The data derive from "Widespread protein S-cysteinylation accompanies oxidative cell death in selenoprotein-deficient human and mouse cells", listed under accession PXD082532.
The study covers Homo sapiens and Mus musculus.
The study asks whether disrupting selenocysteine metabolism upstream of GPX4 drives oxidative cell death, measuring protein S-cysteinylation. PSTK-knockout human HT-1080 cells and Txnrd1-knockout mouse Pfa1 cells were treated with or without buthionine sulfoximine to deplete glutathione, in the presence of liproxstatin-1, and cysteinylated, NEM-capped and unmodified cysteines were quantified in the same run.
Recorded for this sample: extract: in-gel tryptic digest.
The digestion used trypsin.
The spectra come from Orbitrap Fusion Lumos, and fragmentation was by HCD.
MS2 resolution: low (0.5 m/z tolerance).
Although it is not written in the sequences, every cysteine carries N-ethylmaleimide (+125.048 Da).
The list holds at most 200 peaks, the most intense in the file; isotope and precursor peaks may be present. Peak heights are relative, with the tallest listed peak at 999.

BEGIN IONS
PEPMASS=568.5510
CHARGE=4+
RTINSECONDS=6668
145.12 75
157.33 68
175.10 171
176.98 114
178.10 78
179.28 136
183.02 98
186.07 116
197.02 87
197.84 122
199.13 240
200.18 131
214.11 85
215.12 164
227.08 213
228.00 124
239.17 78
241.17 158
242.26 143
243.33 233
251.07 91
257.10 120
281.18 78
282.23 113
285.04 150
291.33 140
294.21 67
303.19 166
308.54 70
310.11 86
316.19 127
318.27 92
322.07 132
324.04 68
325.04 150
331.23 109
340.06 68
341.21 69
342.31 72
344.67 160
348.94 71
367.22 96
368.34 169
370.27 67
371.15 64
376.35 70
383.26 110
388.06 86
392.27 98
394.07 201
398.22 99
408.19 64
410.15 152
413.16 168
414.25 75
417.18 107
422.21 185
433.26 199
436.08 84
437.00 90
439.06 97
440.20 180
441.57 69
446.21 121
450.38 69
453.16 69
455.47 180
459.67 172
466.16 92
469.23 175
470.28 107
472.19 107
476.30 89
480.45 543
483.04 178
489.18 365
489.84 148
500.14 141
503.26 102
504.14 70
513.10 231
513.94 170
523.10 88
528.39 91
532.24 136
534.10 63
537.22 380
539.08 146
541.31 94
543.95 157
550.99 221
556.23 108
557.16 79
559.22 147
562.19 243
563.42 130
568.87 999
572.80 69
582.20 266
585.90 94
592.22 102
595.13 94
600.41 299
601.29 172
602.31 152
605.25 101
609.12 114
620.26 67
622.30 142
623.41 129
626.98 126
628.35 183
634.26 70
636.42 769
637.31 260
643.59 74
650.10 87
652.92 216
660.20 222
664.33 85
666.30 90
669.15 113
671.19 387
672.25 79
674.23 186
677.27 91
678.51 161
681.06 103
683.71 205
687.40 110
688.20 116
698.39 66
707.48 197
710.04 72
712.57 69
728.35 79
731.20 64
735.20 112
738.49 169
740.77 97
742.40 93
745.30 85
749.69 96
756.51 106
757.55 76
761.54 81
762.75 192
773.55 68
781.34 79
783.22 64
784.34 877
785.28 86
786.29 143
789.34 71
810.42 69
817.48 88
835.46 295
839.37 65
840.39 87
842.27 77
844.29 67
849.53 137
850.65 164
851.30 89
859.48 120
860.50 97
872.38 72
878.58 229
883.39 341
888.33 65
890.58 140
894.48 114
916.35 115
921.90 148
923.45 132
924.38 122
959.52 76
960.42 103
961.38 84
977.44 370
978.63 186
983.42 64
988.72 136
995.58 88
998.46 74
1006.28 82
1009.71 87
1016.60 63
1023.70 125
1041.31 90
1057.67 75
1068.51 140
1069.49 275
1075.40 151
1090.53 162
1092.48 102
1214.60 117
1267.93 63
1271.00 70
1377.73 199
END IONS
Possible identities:
#1 CHFSALVANIIQNVPVHQR: 99%
Modified residues: only the fixed ones; Molecular formula: C101H159N31O27S; Monoisotopic mass: 2270.1742 Da; Mass error: +0.3 ppm; Bonds covered: 13 of 18; Measured neutral mass: 2270.175 Da; Stretches of unproven order: C1-F3, A8-N9, N13-V14, P15-V16
Assigned peaks: b6 784.34 | y5 636.42 | b5 671.19 | y8 977.44 | y8 2+ 489.18 | b7 883.39 | b4 600.41 | y5 M+1 637.31 | b3 513.10 | y8 M+1 978.63 | y3 440.20 | y1 175.10 | y2 303.19 | y9 1090.53 | b9 1068.51 | y7 849.53 | b6 M+1 785.28 | b5 M+1 672.25